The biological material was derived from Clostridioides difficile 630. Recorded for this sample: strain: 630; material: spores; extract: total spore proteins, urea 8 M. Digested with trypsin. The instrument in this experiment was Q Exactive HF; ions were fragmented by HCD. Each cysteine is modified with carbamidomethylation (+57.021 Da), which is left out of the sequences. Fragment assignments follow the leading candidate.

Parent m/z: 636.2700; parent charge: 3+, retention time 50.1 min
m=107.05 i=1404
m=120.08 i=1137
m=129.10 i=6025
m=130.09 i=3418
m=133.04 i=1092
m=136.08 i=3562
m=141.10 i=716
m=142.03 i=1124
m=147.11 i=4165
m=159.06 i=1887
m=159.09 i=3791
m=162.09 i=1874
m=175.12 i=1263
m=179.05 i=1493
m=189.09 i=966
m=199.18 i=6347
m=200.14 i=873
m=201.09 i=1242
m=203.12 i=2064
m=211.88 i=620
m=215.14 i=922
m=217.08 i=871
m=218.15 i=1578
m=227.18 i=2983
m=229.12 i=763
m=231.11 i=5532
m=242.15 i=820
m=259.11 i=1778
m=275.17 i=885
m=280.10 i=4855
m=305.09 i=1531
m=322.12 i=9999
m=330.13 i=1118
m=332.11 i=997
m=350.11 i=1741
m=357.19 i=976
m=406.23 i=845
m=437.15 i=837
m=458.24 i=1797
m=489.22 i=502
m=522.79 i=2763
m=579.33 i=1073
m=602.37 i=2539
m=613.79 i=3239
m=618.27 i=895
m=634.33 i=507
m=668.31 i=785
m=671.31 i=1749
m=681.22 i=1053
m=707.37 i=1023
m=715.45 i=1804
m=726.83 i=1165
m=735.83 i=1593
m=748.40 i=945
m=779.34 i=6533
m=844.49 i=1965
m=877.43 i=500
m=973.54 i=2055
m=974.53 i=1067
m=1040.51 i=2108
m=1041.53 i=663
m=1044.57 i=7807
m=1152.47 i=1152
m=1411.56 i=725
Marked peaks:
  147.11 y1
  218.15 y2
  406.23 y4
  748.40 y7
  877.43 y8
  1040.51 y9
  613.79 y10++
  671.31 y11++
  735.83 y12++
  779.34 y13++
  350.11 b2
  437.15 b3
  681.22 b5
  129.10 y1-H2O
  130.09 y1-NH3
  200.14 y2-H2O
  726.83 y12-H2O++
  332.11 b2-H2O
  159.06 a1
  322.12 a2
  133.04 imm C(cam)
  136.08 imm Y
  159.09 imm W
Suggested sequence: [Delta:H(2)C(2)]-CYSEDWYERGESTAK [highly likely, 85%]
PTMs: an acetaldehyde adduct on the N-terminus; Error: +2.2 ppm; Share of listed intensity explained: 45%; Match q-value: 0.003; From protein: Uncharacterized protein (CD630_15810, Q186D6); Position in protein: 6-20; Precursor neutral mass: 1905.788 Da; Order not fixed by the main ion series: C1-Y2, R9-E11, S12-T13